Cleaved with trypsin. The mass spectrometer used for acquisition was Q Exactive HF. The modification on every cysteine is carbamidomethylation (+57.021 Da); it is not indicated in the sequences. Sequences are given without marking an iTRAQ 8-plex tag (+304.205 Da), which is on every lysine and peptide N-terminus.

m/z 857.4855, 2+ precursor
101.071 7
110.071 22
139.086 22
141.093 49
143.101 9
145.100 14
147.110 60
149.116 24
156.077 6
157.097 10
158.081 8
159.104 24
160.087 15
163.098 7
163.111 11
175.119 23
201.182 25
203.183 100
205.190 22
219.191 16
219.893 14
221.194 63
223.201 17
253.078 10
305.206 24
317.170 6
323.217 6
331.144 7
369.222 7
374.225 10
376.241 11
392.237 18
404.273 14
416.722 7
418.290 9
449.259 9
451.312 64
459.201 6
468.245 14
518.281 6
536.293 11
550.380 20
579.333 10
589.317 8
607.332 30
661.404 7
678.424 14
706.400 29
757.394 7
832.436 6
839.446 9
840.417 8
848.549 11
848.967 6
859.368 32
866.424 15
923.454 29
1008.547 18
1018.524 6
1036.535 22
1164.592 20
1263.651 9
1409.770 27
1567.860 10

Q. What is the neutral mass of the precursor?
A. 1712.956 Da, which is the difference m/z − 1.00728 multiplied by 2.

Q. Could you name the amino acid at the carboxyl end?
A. The residue is lysine (K).

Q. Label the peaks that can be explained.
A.
| m/z | ion |
|---|---|
| 451.312 | y1 |
| 550.380 | y2 |
| 848.549 | y5 |
| 392.237 | b1 |
| 449.259 | b2 |
| 536.293 | b3 |
| 607.332 | b4 |
| 706.400 | b5 |
| 866.424 | b6 |
| 923.454 | b7 |
| 1036.535 | b8 |
| 1164.592 | b9 |
| 1263.651 | b10 |
| 661.404 | y3-NH3 |
| 518.281 | b3-H2O |
| 589.317 | b4-H2O |
| 1018.524 | b8-H2O |
| 579.333 | a4 |
| 848.967 | precursor-NH3++ |
| 459.201 | int CGIQ |
| 101.071 | immonium Q |

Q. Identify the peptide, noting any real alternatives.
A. SGSAVCGIQVK
Estimated probability: 0.99

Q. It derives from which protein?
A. Uncharacterized protein (C7M84_007383, A0A3R7QPS5), residues 371 to 381.